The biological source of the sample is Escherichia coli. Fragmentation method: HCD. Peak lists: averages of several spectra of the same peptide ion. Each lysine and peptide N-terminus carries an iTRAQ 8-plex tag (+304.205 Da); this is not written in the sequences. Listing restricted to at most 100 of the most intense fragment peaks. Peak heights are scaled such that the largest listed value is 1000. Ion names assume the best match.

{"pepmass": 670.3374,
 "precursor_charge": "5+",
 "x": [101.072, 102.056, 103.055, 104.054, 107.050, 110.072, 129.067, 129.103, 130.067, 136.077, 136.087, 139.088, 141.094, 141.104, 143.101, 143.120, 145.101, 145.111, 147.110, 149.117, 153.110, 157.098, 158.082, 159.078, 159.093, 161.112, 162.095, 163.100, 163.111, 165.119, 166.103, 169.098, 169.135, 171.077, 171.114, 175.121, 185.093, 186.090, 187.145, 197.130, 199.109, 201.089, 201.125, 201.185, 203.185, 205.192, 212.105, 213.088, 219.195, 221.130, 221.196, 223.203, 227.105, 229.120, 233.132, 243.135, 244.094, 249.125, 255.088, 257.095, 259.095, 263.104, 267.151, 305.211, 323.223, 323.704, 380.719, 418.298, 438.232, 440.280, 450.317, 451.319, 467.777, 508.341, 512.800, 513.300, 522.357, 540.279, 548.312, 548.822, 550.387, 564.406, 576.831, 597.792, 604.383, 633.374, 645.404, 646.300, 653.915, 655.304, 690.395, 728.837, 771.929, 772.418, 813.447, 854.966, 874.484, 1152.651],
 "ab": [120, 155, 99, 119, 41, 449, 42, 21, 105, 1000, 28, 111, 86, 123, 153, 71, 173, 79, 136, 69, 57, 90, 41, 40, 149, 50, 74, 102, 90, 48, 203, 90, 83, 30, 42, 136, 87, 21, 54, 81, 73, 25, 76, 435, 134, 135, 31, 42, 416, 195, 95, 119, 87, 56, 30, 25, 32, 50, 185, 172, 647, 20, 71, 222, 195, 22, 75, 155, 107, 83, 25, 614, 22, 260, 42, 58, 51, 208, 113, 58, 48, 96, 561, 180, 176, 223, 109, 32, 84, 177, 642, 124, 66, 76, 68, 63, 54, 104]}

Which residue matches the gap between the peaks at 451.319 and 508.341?
Gap of 57.022 observed, consistent with residue mass 57.021 for glycine (G).

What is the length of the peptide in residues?
24 amino acid residues.

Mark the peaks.
Y immonium at 136.077, b_10(2+) at 690.395, y_1 at 451.319, b_8(2+) at 576.831, H immonium at 110.072, y_2 at 508.341, b_9(2+) at 633.374, tag ion at 305.211, y_7(2+) at 540.279, y_8(2+) at 597.792, y_9(2+) at 655.304, y_10(2+) at 728.837, b_7(2+) at 548.312, y_3 at 645.404, y_5(2+) at 438.232, b_8 at 1152.651, b_11(2+) isotope at 772.418, y_4(2+) at 380.719, b_12-18(2+) at 813.447, b_11(2+) at 771.929, b_7(2+) isotope at 548.822, b_6(2+) at 512.800, y_9-18(2+) at 646.300, int GAG at 186.090

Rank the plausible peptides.
- FRPYVGAGINYTTFFDN(deam)GFN(deam)DHGK (prob. 0.99)

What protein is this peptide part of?
Outer membrane protein W (ompW, P0A915), residues 117 to 140.